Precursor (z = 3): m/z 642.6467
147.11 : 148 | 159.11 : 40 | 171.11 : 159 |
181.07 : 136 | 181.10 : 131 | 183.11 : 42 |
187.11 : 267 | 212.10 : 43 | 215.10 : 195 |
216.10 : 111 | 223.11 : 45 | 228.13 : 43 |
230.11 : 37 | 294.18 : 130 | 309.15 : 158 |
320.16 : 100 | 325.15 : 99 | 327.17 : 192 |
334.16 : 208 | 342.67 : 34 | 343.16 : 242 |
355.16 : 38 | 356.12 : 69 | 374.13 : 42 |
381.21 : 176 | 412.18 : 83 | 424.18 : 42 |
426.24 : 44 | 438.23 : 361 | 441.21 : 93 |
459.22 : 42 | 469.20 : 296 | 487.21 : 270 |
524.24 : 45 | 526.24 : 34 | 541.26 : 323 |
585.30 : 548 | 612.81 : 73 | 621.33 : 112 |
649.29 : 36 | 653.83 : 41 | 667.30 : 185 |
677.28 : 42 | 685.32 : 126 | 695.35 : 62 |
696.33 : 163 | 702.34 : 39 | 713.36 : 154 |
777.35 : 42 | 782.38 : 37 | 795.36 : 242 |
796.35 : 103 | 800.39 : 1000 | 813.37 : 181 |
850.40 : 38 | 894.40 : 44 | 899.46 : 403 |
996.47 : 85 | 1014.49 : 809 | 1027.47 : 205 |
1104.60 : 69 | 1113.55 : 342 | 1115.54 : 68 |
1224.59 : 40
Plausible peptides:
1) LGGDGSPTQVDVSQFGSFK: 99%
Elemental formula: C84H128N22O30
Monoisotopic mass: 1924.9167 Da
Error: +0.8 ppm
Backbone bonds with an ion: 15 of 18
Species: Rattus norvegicus
Order not fixed by the main ion series: L1-G2, G5-S6, P7-T8
Fragment annotation: 800.39 (y7), 1014.49 (y9), 585.30 (y5), 899.46 (y8), 438.23 (y4), 1113.55 (y10), 541.26 (internal PTQVD), 469.20 (b6-H2O), 487.21 (b6), 187.11 (internal VS), 795.36 (b9-H2O), 343.16 (b4), 1027.47 (b11), 215.10 (internal VD), 327.17 (internal PTQ), 667.30 (b8-H2O), 813.37 (b9), 381.21 (y3), 696.33 (y6-NH3), 171.11 (b2), 309.15 (internal PTQ-H2O), 713.36 (y6), 147.11 (y1), 294.18 (y2), 685.32 (b8), 216.10 (internal SQ), 325.15 (b4-H2O), 996.47 (y9-H2O), 695.35 (y6-H2O), 426.24 (internal PTQV), 212.10 (internal TQ-H2O), 228.13 (b3), 459.22 (a6), 159.11 (internal VS-CO), 1224.59 (y11-NH3), 782.38 (y7-H2O), 230.11 (internal TQ)

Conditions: organism=Rattus norvegicus. Recorded for this sample: material: beta cell line (insulinoma cells); extract: anti-FLAG co-immunoprecipitate, on-bead tryptic digest. Protease: trypsin. MS/MS on Q Exactive, fragmentation by HCD.